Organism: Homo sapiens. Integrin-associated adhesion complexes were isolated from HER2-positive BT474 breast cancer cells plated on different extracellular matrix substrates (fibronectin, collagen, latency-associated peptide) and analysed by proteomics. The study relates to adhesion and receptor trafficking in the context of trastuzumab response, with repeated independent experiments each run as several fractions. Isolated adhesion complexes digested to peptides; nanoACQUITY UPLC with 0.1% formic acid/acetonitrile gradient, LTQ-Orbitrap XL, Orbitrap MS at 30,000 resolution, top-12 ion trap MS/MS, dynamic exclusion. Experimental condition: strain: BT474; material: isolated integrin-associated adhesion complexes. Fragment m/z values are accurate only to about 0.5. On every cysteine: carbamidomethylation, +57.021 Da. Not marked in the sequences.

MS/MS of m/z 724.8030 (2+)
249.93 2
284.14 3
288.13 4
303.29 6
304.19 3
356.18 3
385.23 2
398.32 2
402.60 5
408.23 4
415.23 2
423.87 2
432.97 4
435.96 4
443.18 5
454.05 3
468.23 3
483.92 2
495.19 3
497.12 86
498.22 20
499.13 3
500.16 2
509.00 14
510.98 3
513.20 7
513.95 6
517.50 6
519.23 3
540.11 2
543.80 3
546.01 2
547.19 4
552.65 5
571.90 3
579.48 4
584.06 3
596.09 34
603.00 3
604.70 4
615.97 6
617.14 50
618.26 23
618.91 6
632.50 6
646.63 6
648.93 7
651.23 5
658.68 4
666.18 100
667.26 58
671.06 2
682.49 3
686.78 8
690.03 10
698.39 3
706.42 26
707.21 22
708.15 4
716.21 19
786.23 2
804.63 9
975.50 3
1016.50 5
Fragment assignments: -
Interpretation: not identified
Neutral mass: 1447.591 Da